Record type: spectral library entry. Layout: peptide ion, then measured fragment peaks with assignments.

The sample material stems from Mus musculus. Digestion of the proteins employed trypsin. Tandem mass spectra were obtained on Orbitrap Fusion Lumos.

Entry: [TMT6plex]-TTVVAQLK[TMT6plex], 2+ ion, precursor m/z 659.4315
(120.081 784), (136.076 1026),
(158.093 418), (167.093 332),
(173.150 797), (175.119 1047),
(175.157 536), (176.160 652),
(186.153 692), (188.160 895),
(195.088 735), (201.124 397),
(226.119 502), (229.167 487),
(230.171 10000) <whole tag>, (248.181 8135),
(273.213 436), (287.192 523),
(289.207 443), (303.224 445) <a1>,
(306.109 340), (317.203 807),
(329.239 373), (331.219 1176) <b1>,
(376.276 3201) <y1>, (402.292 453),
(404.272 460) <a2>, (432.266 1553) <b2>,
(433.298 676), (474.301 503),
(487.309 467), (489.324 1064),
(489.360 1255) <y2>, (492.266 1389),
(503.340 626) <a3>, (531.333 1997) <b3>,
(534.345 350), (551.303 352),
(561.289 322), (579.298 3264),
(617.419 831) <y3>, (626.892 1638),
(630.403 1449) <b4>, (631.363 393),
(650.372 1475), (673.445 356) <a5>,
(678.367 2335), (681.385 467),
(688.456 1490) <y4>, (700.420 624),
(701.438 844) <b5>, (709.895 450),
(777.435 979), (787.526 741) <y5>,
(823.495 342), (829.498 748) <b6>,
(878.478 350), (947.594 431),
(987.640 398) <y7>, (1096.651 373),
(1097.659 462), (1159.723 428),
(1160.724 1022), (1162.734 646)
Chance of being right: 0.99

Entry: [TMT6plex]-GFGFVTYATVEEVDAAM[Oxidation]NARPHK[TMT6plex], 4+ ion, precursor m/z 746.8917
(120.081 2405) <imm F>, (136.076 10000) <imm Y>,
(156.077 543), (159.092 706),
(173.092 532) <internal AT>, (173.129 972) <internal VT-CO>,
(178.293 539), (183.113 857) <internal VT-H2O>,
(183.149 702), (201.124 1201) <internal VT>,
(211.145 613), (229.119 871) <internal VE>,
(230.171 5503) <whole tag>, (235.119 892) <internal PH>,
(237.124 840), (248.181 3313),
(259.093 586) <internal EE>, (273.213 490),
(318.146 963), (369.213 649),
(376.276 3340) <y1>, (410.732 2363),
(419.737 923), (434.261 498) <b2>,
(478.267 551), (491.282 2144) <b3>,
(492.263 619), (539.312 536),
(553.327 1360), (585.840 602),
(588.845 3342) <y9-CH4SO++>, (599.837 724),
(610.355 1912) <a4>, (610.388 2878) <y3>,
(620.844 1741) <y9++>, (638.351 6938) <b4>,
(646.357 2152) <y10-CH4SO++>, (678.359 1086) <y10++>,
(695.893 1477) <y11-CH4SO++>, (706.436 698),
(709.424 1539) <a5>, (717.390 424),
(727.893 746) <y11++>, (737.419 4285) <b5>,
(760.414 1636), (794.439 793),
(799.420 422), (805.942 618),
(808.435 478), (810.472 520) <a6>,
(815.929 856), (820.456 4624) <b6-H2O>,
(824.935 3215) <y13-CH4SO++>, (838.467 6250) <b6>,
(856.936 887) <y13++>, (874.470 1180),
(924.992 846), (960.503 441),
(983.519 522) <b7-H2O>, (1001.528 1492) <b7>,
(1072.565 1157) <b8>, (1105.643 425) <y8-CH4SO>,
(1155.604 1505) <b9-H2O>, (1493.739 493)
Chance of being right: 0.99

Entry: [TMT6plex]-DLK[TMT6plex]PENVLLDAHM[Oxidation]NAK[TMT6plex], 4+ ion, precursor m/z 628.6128
(120.081 1574), (136.076 2212),
(166.061 550), (175.119 1645),
(181.109 980) <internal AH-CO>, (192.077 516),
(209.104 1943) <internal AH>, (221.104 792),
(230.171 6511) <whole tag>, (248.181 2119),
(273.213 952), (301.208 678),
(341.146 726) <internal PEN>, (345.198 1918) <b1>,
(376.277 5235) <y1>, (391.231 1541) <y5-CH4SO++>,
(394.277 998), (408.274 2602) <b3++>,
(423.230 584) <y5++>, (426.749 1001),
(430.287 681) <a2>, (433.298 536),
(440.215 605) <internal PENV>, (442.278 1096),
(447.314 3268) <y2>, (458.282 709) <b2>,
(507.325 551), (515.304 921),
(521.322 1883) <b5++>, (523.345 860),
(543.372 605), (544.331 778) <y3-NH3>,
(561.357 6015) <y3>, (564.347 993),
(573.309 534), (578.344 7330) <b6++>,
(612.612 592) <p-CH4SO++++>, (612.863 847) <p-CH4SO++++ 13C>,
(613.880 3626), (644.394 7955) <y4-CH4SO>,
(658.415 525), (663.404 521),
(670.419 1117), (672.377 605),
(677.016 524), (684.420 5713) <b8++>,
(708.392 1205) <y4>, (715.421 1016),
(740.963 1788) <b9++>, (741.464 2063),
(781.453 853) <y5-CH4SO>, (789.969 543) <b10-NH3++>,
(798.476 10000) <b10++>, (814.489 652),
(815.491 1033), (815.543 906) <b3>,
(819.447 541), (833.995 2092) <b11++>,
(863.972 651), (864.471 889),
(865.976 648), (1098.634 1235),
(1099.635 1252), (1101.646 773)
Chance of being right: 0.99